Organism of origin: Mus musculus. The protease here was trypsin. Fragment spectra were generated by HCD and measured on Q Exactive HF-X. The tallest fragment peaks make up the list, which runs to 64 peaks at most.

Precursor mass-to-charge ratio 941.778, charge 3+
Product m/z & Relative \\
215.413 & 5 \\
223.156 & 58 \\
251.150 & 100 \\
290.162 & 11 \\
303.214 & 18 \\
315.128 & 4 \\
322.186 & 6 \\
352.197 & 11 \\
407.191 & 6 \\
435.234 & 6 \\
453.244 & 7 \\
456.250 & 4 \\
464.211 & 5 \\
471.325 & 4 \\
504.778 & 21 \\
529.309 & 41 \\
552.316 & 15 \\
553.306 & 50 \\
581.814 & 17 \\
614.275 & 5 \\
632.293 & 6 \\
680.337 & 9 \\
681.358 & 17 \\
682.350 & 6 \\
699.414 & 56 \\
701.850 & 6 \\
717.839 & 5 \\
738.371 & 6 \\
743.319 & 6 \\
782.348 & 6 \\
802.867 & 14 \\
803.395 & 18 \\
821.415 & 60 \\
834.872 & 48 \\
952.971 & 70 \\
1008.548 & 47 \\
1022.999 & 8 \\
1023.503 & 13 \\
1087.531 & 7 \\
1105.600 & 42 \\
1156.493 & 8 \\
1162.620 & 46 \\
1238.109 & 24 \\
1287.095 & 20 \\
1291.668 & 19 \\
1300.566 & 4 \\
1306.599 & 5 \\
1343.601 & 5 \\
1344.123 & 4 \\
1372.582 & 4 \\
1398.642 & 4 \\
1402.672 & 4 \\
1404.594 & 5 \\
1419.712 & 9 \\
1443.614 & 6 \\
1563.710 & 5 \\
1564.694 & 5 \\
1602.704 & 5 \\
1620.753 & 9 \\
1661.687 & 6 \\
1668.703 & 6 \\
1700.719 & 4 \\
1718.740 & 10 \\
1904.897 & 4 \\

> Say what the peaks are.
251.150 = b2, 952.971 = y18^2, 821.415 = b8-H3PO4, 223.156 = a2, 699.414 = y6, 553.306 = y10^2, 1008.548 = y9, 1162.620 = y11, 1105.600 = y10, 529.309 = y4, 1238.109 = y24-H3PO4^2, 504.778 = y9^2, 1287.095 = y24^2, 1291.668 = y12, 303.214 = y2, 681.358 = b6, 581.814 = y11^2, 552.316 = b5, 1023.503 = y20-H3PO4^2 iso1, 352.197 = b3, 1718.740 = b16, 1620.753 = b16-H3PO4, 1419.712 = y13, 1022.999 = y20-H3PO4^2, 1156.493 = b11-H2O, 1087.531 = y21-H3PO4^2, 453.244 = b4, 407.191 = int(PPPD), 435.234 = b4-H2O, 701.850 = y13-NH3^2, 738.371 = b7, 717.839 = b14-H3PO4^2, 1404.594 = b13, 614.275 = int(PGTTEQ), 464.211 = int(PPPDG), 1700.719 = b16-H2O, 456.250 = y8^2, 315.128 = int(QEG)

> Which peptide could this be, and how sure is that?
HLTTVEGT[+79.9663]PGTTEQEGPPPDGLPEKR - 98%